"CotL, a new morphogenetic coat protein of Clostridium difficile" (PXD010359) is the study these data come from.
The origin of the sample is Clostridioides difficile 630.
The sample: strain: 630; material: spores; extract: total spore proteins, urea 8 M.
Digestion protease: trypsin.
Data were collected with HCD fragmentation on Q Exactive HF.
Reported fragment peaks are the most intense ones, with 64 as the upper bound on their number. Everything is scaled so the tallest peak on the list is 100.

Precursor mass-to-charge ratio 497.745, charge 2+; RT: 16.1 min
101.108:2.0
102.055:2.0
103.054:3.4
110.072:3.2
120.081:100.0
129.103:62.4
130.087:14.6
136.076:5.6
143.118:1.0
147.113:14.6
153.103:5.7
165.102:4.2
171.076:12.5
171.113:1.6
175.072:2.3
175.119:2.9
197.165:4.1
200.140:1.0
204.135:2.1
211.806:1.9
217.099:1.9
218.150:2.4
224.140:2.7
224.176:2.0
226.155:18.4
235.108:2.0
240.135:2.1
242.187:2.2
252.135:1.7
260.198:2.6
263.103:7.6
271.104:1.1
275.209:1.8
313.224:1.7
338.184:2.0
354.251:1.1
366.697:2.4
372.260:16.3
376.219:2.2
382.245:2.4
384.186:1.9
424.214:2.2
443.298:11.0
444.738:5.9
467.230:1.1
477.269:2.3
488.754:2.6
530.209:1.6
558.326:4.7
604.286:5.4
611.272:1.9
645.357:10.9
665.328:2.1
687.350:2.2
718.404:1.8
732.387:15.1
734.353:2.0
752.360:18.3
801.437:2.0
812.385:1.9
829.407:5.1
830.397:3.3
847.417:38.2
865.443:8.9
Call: FN[+0.9840]SSDAPKK
Est. probability: 99%
Lower-ranked matches: none close
Chemical formula: C43H67N11O16 | Protein: Aldehyde-alcohol dehydrogenase (adhE1, Q184F6) | Species: Clostridioides difficile | Measured neutral mass: 993.475 Da | Residues the ladder does not order: none
Peak annotations: 147.113 y1 +K, 275.209 y2 +K, 372.260 y3 +P, 443.298 y4 +A, 558.326 y5 +D, 645.357 y6 +S, 732.387 y7 +S, 366.697 y7^2+, 847.417 y8 +N[+0.9840], 424.214 y8^2+, 263.103 b2 +FN[+0.9840], 129.103 y1-18, 130.087 y1-17, 354.251 y3-18, 829.407 y8-18, 830.397 y8-17, 235.108 a2, 175.072 SS internal, 226.155 PK internal, 101.108 K immonium, 120.081 F immonium